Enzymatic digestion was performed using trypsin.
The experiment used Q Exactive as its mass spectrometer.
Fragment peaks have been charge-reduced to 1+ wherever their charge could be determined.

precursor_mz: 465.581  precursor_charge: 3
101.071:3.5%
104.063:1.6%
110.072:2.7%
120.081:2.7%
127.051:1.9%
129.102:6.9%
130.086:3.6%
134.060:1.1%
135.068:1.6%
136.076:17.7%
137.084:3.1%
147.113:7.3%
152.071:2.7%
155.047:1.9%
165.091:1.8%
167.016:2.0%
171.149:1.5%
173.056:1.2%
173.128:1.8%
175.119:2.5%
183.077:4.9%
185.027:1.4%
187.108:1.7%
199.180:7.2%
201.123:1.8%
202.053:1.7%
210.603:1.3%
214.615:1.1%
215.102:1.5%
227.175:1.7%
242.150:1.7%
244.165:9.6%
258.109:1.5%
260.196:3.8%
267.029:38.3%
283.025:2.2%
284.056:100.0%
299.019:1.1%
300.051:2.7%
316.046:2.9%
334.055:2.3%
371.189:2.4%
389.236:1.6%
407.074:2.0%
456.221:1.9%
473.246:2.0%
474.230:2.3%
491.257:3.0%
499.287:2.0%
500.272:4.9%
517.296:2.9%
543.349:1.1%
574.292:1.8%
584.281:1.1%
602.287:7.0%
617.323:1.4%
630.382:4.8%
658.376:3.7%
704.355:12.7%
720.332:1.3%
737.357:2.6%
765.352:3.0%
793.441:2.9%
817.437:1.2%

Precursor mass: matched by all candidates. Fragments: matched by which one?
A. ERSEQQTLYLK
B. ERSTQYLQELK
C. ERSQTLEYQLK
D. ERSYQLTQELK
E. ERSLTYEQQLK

Answer: B
How many b and y ions does each candidate match? 2 for A, 9 for B, 4 for C, 4 for D and 2 for E.

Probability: 99%
Peak assignments:
101.071  imm(Q)
129.102  y1-H2O
130.086  y1-NH3
135.068  b2-NH3(2+)
136.076  imm(Y)
147.113  y1
260.196  y2
371.189  internal LQE
389.236  y3
456.221  b4-H2O
473.246  internal RSTQ
474.230  b4
499.287  y4-H2O
500.272  y4-NH3
517.296  y4
574.292  a5
584.281  b5-H2O
602.287  b5
630.382  y5
737.357  a6
765.352  b6
793.441  y6